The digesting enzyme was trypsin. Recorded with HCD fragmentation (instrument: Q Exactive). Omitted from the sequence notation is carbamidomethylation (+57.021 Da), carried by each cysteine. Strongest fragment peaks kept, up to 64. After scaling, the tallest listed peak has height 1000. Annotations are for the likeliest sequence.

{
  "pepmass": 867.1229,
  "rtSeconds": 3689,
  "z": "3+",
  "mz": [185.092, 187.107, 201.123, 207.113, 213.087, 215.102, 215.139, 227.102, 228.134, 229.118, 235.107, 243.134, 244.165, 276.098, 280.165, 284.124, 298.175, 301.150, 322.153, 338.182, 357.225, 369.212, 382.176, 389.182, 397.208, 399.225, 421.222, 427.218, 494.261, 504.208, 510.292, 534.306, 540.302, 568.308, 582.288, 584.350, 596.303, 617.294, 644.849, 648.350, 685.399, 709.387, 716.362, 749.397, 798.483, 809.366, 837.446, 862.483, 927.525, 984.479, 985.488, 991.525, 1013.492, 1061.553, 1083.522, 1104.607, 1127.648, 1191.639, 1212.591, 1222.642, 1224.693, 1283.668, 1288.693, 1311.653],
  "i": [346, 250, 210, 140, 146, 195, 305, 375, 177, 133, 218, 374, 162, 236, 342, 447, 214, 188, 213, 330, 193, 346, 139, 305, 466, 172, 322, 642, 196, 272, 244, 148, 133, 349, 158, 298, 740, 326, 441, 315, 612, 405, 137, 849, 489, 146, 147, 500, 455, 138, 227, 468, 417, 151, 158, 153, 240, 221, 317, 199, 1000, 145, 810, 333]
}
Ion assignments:
- 322.153: y2
- 421.222: y3
- 534.306: y4
- 648.350: y5
- 749.397: y6
- 862.483: y7
- 991.525: y8
- 1104.607: y9
- 1191.639: y10
- 1288.693: y11
- 644.849: y11++
- 596.303: b7
- 709.387: b8
- 984.479: b10
- 1212.591: b12
- 1311.653: b13
- 357.225: y3-CH4SO
- 584.350: y5-CH4SO
- 685.399: y6-CH4SO
- 798.483: y7-CH4SO
- 927.525: y8-CH4SO
- 1127.648: y10-CH4SO
- 1224.693: y11-CH4SO
- 568.308: a7
- 1283.668: a13
- 280.165: int PSL-H2O
- 284.124: int PEG
- 298.175: int PSL
- 389.182: int IGW(+31.99)
- 397.208: int PEGI
- 427.218: int PSLE
- 504.208: int GW(+31.99)ID
- 510.292: int PEGII
- 540.302: int PSLEL
Assignment: AGAPEGIIGW(+31.99)IDVPSLELTNLVM(+15.99)R, strong
Modified residues: dioxidation on W10 and oxidation on M23
Error: +4.0 ppm
Explained intensity: 66%
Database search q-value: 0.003
Taxon: Acetivibrio thermocellus
Residues the ladder does not order: A1-I7, G9-W10, I11-D12, M23-R24